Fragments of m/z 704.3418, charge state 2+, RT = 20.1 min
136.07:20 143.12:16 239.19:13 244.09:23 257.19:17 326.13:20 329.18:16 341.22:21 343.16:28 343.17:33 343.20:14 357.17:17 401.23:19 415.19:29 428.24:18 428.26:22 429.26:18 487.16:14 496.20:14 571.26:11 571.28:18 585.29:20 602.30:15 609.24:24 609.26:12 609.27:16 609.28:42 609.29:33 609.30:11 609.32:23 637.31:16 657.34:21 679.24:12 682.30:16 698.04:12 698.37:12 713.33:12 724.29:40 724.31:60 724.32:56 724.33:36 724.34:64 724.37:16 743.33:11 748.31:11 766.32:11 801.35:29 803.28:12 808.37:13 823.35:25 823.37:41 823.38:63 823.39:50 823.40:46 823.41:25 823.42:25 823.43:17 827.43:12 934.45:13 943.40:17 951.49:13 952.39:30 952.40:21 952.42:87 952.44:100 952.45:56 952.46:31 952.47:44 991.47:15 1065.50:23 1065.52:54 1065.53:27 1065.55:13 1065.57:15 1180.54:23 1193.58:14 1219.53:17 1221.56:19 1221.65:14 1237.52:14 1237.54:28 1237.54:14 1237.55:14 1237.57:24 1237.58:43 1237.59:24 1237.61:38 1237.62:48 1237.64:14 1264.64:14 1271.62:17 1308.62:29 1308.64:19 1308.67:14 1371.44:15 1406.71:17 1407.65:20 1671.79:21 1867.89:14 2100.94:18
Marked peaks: {"609.28": "y5", "724.31": "y6", "823.38": "y7", "952.42": "y8", "1065.50": "y9", "1180.54": "y10", "1237.55": "y11", "343.16": "b4", "585.29": "b6", "1221.56": "b11", "1219.53": "y11-H2O", "143.12": "a2", "1407.65": "p"}
Candidate: VAGDLEVDCYRAP
Match confidence: almost certain
Precursor error: +13.5 ppm; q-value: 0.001; Precursor neutral mass: 1406.669 Da

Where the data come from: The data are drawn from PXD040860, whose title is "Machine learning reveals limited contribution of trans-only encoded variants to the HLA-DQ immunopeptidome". Sample from Homo sapiens. Conditions of this sample: run type: fraction series; strain: IHW09075; material: HLA-homozygous B lymphoblastoid cells; medium: RPMI with 15% fetal bovine serum and sodium pyruvate; extract: HLA-DQ-bound peptides (SPVL3 antibody affinity eluate); fraction: RP-HPLC fraction 20. Protease treatment was omitted before the peptides were measured. MS instrument: TripleTOF 5600.